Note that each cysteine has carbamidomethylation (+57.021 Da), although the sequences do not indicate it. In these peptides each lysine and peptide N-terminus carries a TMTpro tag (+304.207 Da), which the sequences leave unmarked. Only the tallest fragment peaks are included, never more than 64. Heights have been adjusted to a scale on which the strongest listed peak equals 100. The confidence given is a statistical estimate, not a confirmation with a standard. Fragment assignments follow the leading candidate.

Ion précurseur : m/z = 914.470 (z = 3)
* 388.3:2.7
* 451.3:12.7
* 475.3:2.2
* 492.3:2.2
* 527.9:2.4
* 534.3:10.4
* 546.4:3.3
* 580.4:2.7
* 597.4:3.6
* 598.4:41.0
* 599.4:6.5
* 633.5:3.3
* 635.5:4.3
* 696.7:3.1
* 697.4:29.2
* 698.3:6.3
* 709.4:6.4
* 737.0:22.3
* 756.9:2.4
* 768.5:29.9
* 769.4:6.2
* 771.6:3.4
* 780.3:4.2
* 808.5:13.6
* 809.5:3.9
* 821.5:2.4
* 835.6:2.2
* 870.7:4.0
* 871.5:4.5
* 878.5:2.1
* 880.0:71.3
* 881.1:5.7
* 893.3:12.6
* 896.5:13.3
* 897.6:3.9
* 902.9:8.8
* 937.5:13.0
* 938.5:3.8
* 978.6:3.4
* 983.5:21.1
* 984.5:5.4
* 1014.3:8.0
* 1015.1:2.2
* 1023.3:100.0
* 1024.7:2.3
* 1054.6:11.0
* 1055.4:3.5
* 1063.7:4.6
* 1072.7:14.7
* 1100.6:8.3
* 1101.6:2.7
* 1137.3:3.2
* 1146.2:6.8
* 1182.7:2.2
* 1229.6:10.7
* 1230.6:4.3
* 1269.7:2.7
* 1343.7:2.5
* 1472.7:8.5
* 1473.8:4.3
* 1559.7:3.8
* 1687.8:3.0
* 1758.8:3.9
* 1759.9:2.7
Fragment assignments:
y(1) +K	451.3
y(2) +M(ox)	598.4
y(3) +V	697.4
y(4) +A	768.5
y(5) +Q	896.5
y(6) +S	983.5
y(6)(2+)	492.3
y(7) +A	1054.6
y(7)(2+)	527.9
y(8) +Q	1182.7
y(9) +S	1269.7
y(9)(2+)	635.5
y(11)(2+) +NE	756.9
y(12)(2+) +E	821.5
y(13)(2+) +Y	902.9
b(2) +GL	475.3
b(3) +A	546.4
b(4) +Y	709.4
b(5) +V	808.5
b(6) +E	937.5
b(7) +Y	1100.6
b(8) +E	1229.6
b(9) +N	1343.7
b(10) +E	1472.7
b(10)(2+)	737.0
b(11) +S	1559.7
b(12) +Q	1687.8
b(13) +A	1758.8
b(13)(2+)	880.0
b(16)(2+) +SQA	1023.3
b(17)(2+) +V	1072.7
b(18)(2+) +M(ox)	1146.2
y(2)-18	580.4
y(5)-18	878.5
b(11)-18(2+)	771.6
b(12)-18(2+)	835.6
b(15)-18(2+)	978.6
y(2) isotope	599.4
y(3) isotope	698.3
y(4) isotope	769.4
b(5) isotope	809.5
y(5) isotope	897.6
b(6) isotope	938.5
y(6) isotope	984.5
y(7) isotope	1055.4
b(7) isotope	1101.6
b(8) isotope	1230.6
b(10) isotope	1473.8
b(13) isotope	1759.9
Best hit: GLAYVEYENESQASQAVM(ox)K (prob. 99%)
Modifications: oxidation on M18; Monoisotopic mass: 2740.3875 Da; Intensity explained: 88%; Cleavages seen: 17 of 18; Order not fixed by the main ion series: G1-L2

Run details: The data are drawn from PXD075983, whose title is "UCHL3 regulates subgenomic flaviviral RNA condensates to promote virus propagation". In terms of species, the sample is from Homo sapiens. The sample: strain: HEK293; material: streptavidin pulldown of cell lysate; extract: biotinylated proteins (BASU proximity labelling, streptavidin enrichment); mixed conditions: ZIKV sfRNA-BoxB or control RNA motif, Zika virus or mock infection. Cleaved with trypsin. Data were collected with CID fragmentation on Q Exactive HF. Fragment masses are of low resolution, good to about 0.5 m/z.